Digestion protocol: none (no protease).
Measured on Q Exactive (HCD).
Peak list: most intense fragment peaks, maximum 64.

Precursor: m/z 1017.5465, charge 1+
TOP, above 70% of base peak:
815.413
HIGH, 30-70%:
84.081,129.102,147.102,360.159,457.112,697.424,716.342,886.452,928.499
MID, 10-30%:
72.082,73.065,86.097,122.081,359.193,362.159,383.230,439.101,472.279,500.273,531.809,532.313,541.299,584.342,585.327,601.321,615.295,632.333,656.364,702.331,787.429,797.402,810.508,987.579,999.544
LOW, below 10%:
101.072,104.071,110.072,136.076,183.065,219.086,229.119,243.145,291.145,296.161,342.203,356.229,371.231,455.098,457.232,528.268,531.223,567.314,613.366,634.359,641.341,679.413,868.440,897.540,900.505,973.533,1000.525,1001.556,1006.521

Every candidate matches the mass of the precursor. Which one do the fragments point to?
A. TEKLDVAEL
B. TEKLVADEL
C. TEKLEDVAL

Option C, TEKLEDVAL. Per candidate, the matched b and y ions number 3 for A, 3 for B and 6 for C.

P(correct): 0.99
Peak annotations: 359.19 -> b3, 472.28 -> b4, 601.32 -> b5, 716.34 -> b6, 815.41 -> b7, 886.45 -> b8, 528.27 -> y5-H2O, 641.34 -> y6-H2O, 797.40 -> b7-H2O, 868.44 -> b8-H2O, 999.54 -> precursor-H2O, 1000.53 -> precursor-NH3, 371.23 -> internal EKL, 457.23 -> internal LEDV, 500.27 -> internal EKLE, 72.08 -> V immonium, 84.08 -> K-NH3 immonium, 86.10 -> L/I immonium